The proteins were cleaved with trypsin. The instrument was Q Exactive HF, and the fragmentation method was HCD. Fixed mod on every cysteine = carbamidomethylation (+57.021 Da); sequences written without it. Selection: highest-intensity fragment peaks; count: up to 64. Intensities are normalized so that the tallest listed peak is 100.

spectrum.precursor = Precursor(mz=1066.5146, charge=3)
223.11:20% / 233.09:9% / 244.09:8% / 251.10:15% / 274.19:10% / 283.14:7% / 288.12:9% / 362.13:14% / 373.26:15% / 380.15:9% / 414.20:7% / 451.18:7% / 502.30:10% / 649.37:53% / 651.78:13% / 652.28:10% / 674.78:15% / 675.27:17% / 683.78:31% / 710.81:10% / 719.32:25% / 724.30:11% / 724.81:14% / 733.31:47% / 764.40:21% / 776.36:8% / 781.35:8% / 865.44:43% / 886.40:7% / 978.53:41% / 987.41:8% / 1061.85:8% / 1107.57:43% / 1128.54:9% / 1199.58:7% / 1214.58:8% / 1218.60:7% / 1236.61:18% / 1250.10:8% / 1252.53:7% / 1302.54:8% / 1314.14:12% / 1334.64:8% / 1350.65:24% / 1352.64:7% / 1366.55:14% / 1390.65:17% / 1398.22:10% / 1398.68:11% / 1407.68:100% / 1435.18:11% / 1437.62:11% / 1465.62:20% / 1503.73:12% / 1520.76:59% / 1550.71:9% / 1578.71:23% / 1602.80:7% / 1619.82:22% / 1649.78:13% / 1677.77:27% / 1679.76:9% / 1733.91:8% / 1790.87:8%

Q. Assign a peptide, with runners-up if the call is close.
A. YSEAEDENRGTNVLVIGNEELTDFEVVR
Est. probability: 99%

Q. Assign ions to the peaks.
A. 223.11 [a2], 233.09 [b2-H2O], 244.09 [int(EN)], 251.10 [b2], 274.19 [y2], 288.12 [int(SEA)], 362.13 [b3-H2O], 373.26 [y3], 380.15 [b3], 414.20 [int(IGNE)], 451.18 [b4], 502.30 [y4], 649.37 [y5], 674.78 [b12-H2O 2+], 675.27 [b12-NH3 2+], 683.78 [b12 2+], 724.30 [b13-H2O 2+], 724.81 [b13-NH3 2+], 733.31 [b13 2+], 764.40 [y6], 781.35 [b14-NH3 2+], 865.44 [y7], 978.53 [y8], 1107.57 [y9], 1218.60 [y10-H2O], 1236.61 [y10], 1350.65 [y11], 1366.55 [b12], 1390.65 [y12-NH3], 1407.68 [y12], 1437.62 [a13], 1465.62 [b13], 1503.73 [y13-NH3], 1520.76 [y13], 1550.71 [a14], 1578.71 [b14], 1602.80 [y14-NH3], 1619.82 [y14], 1649.78 [a15], 1677.77 [b15], 1790.87 [b16]